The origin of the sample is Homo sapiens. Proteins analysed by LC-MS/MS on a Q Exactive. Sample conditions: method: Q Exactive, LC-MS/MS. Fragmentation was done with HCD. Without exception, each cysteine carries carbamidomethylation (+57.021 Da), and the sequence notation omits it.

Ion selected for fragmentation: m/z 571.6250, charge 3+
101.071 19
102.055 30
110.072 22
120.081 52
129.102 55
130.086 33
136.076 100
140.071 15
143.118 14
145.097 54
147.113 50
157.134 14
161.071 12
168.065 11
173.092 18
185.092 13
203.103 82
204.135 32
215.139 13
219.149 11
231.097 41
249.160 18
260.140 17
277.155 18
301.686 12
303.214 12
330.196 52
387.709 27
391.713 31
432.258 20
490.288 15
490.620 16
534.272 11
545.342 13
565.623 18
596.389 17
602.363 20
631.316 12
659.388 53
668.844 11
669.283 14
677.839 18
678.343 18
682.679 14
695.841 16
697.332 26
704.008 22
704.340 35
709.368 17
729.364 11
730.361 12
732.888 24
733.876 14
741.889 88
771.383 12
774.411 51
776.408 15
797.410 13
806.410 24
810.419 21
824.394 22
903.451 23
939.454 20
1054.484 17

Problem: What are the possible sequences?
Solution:
* TEFRYLEDGGLERK	firm

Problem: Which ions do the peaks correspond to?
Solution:
m/z 102.055: E immonium
m/z 120.081: F immonium
m/z 129.102: y1-H2O
m/z 130.086: y1-NH3
m/z 136.076: Y immonium
m/z 147.113: y1
m/z 203.103: a2
m/z 231.097: b2
m/z 249.160: YL-CO internal
m/z 277.155: YL internal
m/z 301.686: y5^2+
m/z 303.214: y2
m/z 330.196: y6^2+
m/z 387.709: y7^2+
m/z 432.258: y3
m/z 534.272: b4
m/z 545.342: y4
m/z 565.623: parent-H2O^3+
m/z 602.363: y5
m/z 659.388: y6
m/z 697.332: b5
m/z 732.888: y12-H2O^2+
m/z 741.889: y12^2+
m/z 774.411: y7
m/z 797.410: y13-H2O^2+
m/z 806.410: y13^2+
m/z 810.419: b6
m/z 903.451: y8
m/z 939.454: b7
m/z 1054.484: b8

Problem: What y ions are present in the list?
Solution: y1, y2, y3, y4, y5, y6, y7, y8, y12 and y13.

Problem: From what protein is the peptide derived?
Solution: Epoxide hydrolase 1 (EPHX1, P07099), residues 335 to 348.